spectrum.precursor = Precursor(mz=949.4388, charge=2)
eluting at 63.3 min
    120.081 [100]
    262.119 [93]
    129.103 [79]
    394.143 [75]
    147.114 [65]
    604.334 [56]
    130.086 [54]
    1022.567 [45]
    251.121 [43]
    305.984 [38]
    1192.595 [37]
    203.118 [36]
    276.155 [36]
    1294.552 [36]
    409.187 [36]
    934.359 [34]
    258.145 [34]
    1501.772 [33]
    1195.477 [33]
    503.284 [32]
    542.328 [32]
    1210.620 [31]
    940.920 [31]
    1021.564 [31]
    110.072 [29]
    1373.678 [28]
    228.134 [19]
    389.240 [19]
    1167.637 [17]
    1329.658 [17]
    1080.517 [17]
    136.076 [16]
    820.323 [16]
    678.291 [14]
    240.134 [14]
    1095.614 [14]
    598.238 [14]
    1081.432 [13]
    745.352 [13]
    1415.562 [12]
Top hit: FNFC(cam)HNNFNVTNLEK
ID confidence: 0.99
Competing matches: nothing close
Chemical formula: C84H120N24O25S
Monoisotopic mass: 1896.8577 Da
Mass error: +2.8 ppm
Explained intensity: 64%
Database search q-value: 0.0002
Protein's organism: Clostridioides difficile
Precursor neutral mass: 1896.863 Da
Residues the ladder does not order: F1-N2
Annotation: 110.072 -> imm H; 120.081 -> imm F; 129.103 -> y1-H2O; 130.086 -> y1-NH3; 147.114 -> y1; 228.134 -> internal NL; 258.145 -> y2-H2O; 262.119 -> b2; 276.155 -> y2; 389.240 -> y3; 409.187 -> b3; 503.284 -> y4; 598.238 -> b9²⁺; 604.334 -> y5; 745.352 -> y12²⁺; 820.323 -> b6; 934.359 -> b7; 940.920 -> prec-NH3²⁺; 1081.432 -> b8; 1192.595 -> y10; 1195.477 -> b9; 1294.552 -> b10; 1329.658 -> y11

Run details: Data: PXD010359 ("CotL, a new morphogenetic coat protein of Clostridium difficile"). Sample organism: Clostridioides difficile 630. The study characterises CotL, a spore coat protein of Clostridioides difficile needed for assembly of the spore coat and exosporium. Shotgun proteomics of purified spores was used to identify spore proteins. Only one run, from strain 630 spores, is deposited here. Experimental condition: strain: 630; material: spores; extract: total spore proteins, urea 8 M. The protease used was trypsin. Acquired on Q Exactive HF with HCD.